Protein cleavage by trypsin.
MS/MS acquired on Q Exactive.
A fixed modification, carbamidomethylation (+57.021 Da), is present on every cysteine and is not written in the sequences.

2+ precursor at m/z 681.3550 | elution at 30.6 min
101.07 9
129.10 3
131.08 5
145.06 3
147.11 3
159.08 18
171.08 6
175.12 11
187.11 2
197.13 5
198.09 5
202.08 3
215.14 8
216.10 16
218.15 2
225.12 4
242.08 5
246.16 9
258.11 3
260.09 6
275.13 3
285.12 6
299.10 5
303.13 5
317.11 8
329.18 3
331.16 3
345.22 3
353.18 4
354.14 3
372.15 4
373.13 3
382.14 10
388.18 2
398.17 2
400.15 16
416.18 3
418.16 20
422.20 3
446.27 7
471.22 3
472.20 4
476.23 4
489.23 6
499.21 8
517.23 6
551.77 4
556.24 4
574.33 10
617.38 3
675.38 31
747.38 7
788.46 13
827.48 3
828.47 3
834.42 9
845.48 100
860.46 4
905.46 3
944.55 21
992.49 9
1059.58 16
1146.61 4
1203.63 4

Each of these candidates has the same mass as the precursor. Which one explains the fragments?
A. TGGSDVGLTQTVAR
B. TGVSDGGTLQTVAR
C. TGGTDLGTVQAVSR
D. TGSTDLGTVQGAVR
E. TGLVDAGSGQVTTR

Select A (TGGSDVGLTQTVAR).

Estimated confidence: very strong
Fragment assignments: imm Q = 101.07, a2 = 131.08, GS internal = 145.06, b2 = 159.08, y1 = 175.12, LT-H2O internal = 197.13, b3-H2O = 198.09, GGS internal = 202.08, LT internal = 215.14, b3 = 216.10, GSD-H2O internal = 242.08, y2 = 246.16, GSD internal = 260.09, a4 = 275.13, b4-H2O = 285.12, b4 = 303.13, GGSD internal = 317.11, QTV internal = 329.18, TQT internal = 331.16, y3 = 345.22, b5-H2O = 400.15, b5 = 418.16, y4 = 446.27, a6 = 489.23, b6-H2O = 499.21, b6 = 517.23, b7-H2O = 556.24, y5 = 574.33, y6 = 675.38, y7 = 788.46, y8 = 845.48, y9 = 944.55, y10 = 1059.58, y11 = 1146.61, y12 = 1203.63
Probable co-eluting peptide: ELQSASSAIEEAK, charge 2, m/z 681.84; its peaks: y1 = 147.11, y2 = 218.15, y4 = 476.23, y8 = 834.42, y9 = 905.46, y10 = 992.49